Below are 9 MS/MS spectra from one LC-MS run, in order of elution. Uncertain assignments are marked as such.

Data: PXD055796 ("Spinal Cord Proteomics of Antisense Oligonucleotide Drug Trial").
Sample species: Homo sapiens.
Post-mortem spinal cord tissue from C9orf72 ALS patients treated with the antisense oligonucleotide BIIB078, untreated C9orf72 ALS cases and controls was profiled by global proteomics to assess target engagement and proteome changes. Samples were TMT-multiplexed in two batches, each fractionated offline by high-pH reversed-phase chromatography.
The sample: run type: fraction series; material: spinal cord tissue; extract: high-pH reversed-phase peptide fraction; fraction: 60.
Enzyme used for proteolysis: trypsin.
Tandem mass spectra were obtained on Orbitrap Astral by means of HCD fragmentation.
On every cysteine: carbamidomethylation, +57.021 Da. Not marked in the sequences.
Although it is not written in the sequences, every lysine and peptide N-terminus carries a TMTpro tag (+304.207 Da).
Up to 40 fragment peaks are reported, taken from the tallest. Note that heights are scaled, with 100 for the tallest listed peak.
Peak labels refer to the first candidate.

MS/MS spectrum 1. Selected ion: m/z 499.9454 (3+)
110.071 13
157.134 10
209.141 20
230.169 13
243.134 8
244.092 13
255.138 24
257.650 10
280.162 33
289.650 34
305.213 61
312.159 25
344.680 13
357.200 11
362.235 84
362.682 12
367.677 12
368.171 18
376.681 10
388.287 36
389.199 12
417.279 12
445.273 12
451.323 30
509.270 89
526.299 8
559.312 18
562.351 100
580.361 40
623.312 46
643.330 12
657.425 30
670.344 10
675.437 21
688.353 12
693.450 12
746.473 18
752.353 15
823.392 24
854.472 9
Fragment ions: y1+ +K 451.323, y2+ +E(-18.01) 562.351, y3+ +L 675.437, y4+ +A 746.473, b1+ +G 362.235, b2+ +M(+15.99) 509.270, b3+ +N 623.312, b4+ +E 752.353, b5+ +A 823.392, y3-H2O+ 657.425, b2-CH4SO+ 445.273, b3-CH4SO+ 559.312, b4-CH4SO+ 688.353, int(NE) 244.092, tag ion 305.213
Best candidate: GM(+15.99)NEALE(-18.01)K
Reliability: leaning

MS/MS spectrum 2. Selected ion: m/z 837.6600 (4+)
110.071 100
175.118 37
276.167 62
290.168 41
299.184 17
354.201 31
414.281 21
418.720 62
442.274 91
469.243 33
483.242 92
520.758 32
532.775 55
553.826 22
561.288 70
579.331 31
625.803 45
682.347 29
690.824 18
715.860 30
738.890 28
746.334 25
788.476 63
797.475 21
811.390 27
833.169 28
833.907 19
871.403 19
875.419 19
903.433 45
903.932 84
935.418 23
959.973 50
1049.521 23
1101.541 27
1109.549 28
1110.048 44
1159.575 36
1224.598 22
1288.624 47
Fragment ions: y1+ +R 175.118, y6++ 354.201, y7++ +E 418.720, y8++ +E 483.242
Best candidate: NNMATITISNDEDAPTIEFEEAAYQVR via the M+1 peak
Reliability: tentative
Not ruled out: SYTM(+15.99)MGRQEPGQQGIVPQLCEDLFSR, doubtful
The evidence is split between these peptides.

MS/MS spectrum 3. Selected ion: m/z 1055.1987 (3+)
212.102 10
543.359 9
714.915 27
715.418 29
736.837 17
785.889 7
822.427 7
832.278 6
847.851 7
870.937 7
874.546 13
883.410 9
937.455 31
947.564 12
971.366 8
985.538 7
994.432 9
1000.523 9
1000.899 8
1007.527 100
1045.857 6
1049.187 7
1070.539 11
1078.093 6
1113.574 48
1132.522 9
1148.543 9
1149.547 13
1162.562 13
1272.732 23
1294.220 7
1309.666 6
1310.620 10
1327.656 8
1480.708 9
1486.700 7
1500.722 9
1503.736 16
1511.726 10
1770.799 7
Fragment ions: y5+ 543.359, y9+ 947.564, y12+ +PVE 1272.732, y13++ +R 714.915, y18++ 1007.527, y20++ +PD 1113.574, b5+ 822.427, b6+ +D 937.455, b8+ +PD 1149.547, b21++ 1310.620, y21-NH3++ 1162.562, b8-NH3+ 1132.522, precursor-NH3+++ 1049.187, int(PN) 212.102, y13++ iso1 715.418
Best candidate: SQQSSDPDPNCVDRPVEGYLAVAVVR via the M+1 peak
Reliability: fairly confident
Bonds covered: 7 of 25; Order not fixed by the main ion series: S1-S5, P7-D8, P9-D13, P15-E17, G18-A21, V22-R26

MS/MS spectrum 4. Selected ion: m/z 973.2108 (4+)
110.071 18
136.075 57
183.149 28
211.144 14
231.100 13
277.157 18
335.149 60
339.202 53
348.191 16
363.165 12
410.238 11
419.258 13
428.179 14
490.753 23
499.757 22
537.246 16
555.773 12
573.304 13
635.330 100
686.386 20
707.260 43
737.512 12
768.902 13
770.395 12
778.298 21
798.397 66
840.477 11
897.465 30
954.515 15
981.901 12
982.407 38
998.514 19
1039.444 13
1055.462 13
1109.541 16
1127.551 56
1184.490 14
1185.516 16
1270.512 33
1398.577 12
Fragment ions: y2+ +CR 335.149, y5+ +PCD 707.260, y6+ +A 778.298, y10+ 1270.512, y11+ +Q 1398.577, y17++ 981.901, b1+ +N 419.258, b3+ +SE 635.330, b4+ +Y 798.397, b5+ +V 897.465, b6+ +T 998.514, b7+ +E 1127.551, b7-H2O+ 1109.541, a4+ 770.395, int(PI-CO) 183.149, int(PI) 211.144, int(TE) 231.100, int(YI) 277.157, int(PIQ) 339.202, int(AYI) 348.191, int(QAY) 363.165, int(PIQA) 410.238, int(PSGDA) 428.179, int(PIQAY) 573.304, int(PIQAYI) 686.386, Imm-H 110.071, Imm-Y 136.075, y17++ iso1 982.407
Best candidate: NSEYVTEPIQAYIIPSGDAHQSEYIAPCDCR via the M+2 peak
Reliability: fairly confident
Bonds covered: 12 of 30; Order not fixed by the main ion series: S2-E3, P8-I14, P15-H20, S22-I25, P27-D29, C30-R31

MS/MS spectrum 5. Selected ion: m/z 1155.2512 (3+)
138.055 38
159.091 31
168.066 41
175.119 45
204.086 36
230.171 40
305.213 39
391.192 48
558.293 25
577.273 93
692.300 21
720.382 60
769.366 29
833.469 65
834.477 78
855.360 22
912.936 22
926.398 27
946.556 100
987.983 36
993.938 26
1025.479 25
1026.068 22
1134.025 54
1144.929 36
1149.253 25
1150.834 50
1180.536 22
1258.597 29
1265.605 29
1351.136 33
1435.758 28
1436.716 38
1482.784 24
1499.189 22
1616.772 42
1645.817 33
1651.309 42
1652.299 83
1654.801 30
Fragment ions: y1+ +R 175.119, y3+ +SE 391.192, y4+ +W 577.273, y5+ +D 692.300, y6+ +Y 855.360, y7+ +A 926.398, y8+ +V 1025.479, y17++ 1258.597, b4+ 720.382, b5+ +L 833.469, b6+ +I 946.556, Imm-W 159.091, tag ion 305.213, b5+ iso1 834.477
Best candidate: ATNELIWLNEKEEEEVAYDWSER via the M+2 peak
Reliability: fairly confident
Bonds covered: 10 of 22; Order not fixed by the main ion series: A1-E4, W7-E15, S21-E22

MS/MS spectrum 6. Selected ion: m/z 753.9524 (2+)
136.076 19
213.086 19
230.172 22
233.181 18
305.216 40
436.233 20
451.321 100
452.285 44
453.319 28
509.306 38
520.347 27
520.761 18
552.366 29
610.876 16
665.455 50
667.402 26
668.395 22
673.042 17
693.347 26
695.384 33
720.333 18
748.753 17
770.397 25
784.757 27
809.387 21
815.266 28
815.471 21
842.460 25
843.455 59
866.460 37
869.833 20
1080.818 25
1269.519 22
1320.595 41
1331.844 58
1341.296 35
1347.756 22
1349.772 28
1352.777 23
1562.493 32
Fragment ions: y1+ +K 451.321, y2+ +T 552.366, y3+ +L 665.455, b1+ +F 452.285, b2+ +G 509.306, b3+ +W 695.384, b4+ +F 842.460, tag ion 305.216
Best candidate: FGWFLTK
Reliability: confident
Bonds covered: 6 of 6; Order not fixed by the main ion series: none

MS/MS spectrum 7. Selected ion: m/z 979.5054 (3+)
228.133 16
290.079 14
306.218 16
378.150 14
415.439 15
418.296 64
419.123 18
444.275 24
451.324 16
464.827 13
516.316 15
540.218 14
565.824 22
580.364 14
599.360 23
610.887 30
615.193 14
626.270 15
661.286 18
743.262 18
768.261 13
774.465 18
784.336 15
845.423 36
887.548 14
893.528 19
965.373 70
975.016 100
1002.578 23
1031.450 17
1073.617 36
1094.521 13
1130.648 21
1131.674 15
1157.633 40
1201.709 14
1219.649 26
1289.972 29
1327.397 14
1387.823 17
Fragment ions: y1+ +K 451.324, y2+ +E 580.364, y5+ +AEI 893.528, y7+ +TY 1157.633, b1+ +I 418.296, b4+ +LNE 774.465, b5+ +I 887.548, b6+ +D 1002.578, b7+ +A 1073.617, b8+ +G 1130.648, int(AGV) 228.133, int(CEE) 419.123
Best candidate: ILNEIDAGVCEEMTYAEIEK via the M+1 peak
Reliability: confident
Bonds covered: 10 of 19; Order not fixed by the main ion series: L2-E4, V9-M13, T14-Y15, A16-I18

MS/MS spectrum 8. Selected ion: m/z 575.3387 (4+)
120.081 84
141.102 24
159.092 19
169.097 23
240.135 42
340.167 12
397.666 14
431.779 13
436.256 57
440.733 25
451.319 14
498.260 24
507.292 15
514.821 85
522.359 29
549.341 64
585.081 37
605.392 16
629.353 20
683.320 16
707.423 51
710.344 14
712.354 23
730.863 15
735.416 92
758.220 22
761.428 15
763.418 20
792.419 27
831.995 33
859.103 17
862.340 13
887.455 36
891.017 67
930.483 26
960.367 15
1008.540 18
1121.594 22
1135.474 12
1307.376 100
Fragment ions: y1+ +K 451.319, y2+ +A 522.359, b1+ +M 436.256, b2+ +L 549.341, b3+ +W 735.416, y3-H2O+ 605.392, y8-H2O++ 514.821, b7-NH3+ 1121.594, a3+ 707.423, int(PA-CO) 141.102, int(PA) 169.097, int(PAA) 240.135, Imm-F 120.081, Imm-W 159.092
Best candidate: MLWFQGAIPAAIATAK via the M+1 peak
Reliability: tentative

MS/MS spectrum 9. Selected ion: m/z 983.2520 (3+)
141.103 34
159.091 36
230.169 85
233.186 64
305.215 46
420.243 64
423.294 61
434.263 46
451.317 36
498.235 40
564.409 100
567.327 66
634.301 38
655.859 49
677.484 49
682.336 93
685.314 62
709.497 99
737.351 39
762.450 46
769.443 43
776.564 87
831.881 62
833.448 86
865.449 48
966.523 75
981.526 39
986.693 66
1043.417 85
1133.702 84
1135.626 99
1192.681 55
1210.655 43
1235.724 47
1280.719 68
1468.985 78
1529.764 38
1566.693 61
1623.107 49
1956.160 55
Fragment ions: y1+ +K 451.317, y2+ +L 564.409, y3+ +L 677.484, y4+ +V 776.564, y6+ +PL 986.693, y9+ +GFK 1623.107, b3+ +FDD 682.336, b15++ 1135.626, int(PLVL) 423.294, tag ion 305.215
Best candidate: FDDPGLMLMGFKPLVLLK via the M+1 peak
Reliability: fairly confident
Bonds covered: 7 of 17; Order not fixed by the main ion series: F1-D3, P4-M9, G10-K12, P13-L14